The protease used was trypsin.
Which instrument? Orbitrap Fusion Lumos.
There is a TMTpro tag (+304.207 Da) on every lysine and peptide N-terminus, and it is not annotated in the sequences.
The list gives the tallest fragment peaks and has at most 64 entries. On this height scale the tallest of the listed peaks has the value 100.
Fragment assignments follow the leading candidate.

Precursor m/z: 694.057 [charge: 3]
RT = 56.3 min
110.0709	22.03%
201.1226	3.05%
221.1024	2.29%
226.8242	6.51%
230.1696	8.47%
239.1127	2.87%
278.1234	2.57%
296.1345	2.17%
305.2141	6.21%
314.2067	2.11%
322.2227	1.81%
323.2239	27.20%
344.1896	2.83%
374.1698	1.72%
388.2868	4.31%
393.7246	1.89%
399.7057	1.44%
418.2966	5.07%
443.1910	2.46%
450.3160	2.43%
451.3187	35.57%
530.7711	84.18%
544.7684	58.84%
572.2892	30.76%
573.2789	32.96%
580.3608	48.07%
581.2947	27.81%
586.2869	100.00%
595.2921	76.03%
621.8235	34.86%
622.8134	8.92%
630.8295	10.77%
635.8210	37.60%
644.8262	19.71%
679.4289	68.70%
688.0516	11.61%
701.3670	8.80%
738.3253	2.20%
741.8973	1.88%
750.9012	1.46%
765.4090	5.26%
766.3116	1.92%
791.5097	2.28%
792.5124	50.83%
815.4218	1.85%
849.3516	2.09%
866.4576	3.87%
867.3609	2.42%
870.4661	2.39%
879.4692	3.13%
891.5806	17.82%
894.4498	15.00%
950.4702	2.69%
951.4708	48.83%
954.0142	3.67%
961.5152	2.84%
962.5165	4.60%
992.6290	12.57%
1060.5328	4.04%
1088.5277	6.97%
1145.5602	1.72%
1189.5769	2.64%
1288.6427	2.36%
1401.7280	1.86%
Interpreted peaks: 110.0709 = imm H | 201.1226 = int TV | 221.1024 = int HT-H2O | 239.1127 = int HT | 278.1234 = int GHT-H2O | 296.1345 = int GHT | 305.2141 = tag ion | 314.2067 = int TVI | 451.3187 = y1+ | 544.7684 = b7++ | 580.3608 = y2+ | 586.2869 = b8-H2O++ | 595.2921 = b8++ | 635.8210 = b9-H2O++ | 644.8262 = b9++ | 679.4289 = y3+ | 688.0516 = parent-H2O+++ | 701.3670 = b10++ | 741.8973 = b11-H2O++ | 750.9012 = b11++ | 765.4090 = b4+ | 792.5124 = y4+ | 815.4218 = b12++ | 866.4576 = a5+ | 891.5806 = y5+ | 894.4498 = b5+ | 951.4708 = b6+ | 992.6290 = y6+ | 1060.5328 = a7+ | 1088.5277 = b7+ | 1189.5769 = b8+ | 1288.6427 = b9+ | 1401.7280 = b10+
Best candidate: Q[-17.0265]YVSEGHTVIVEK (medium)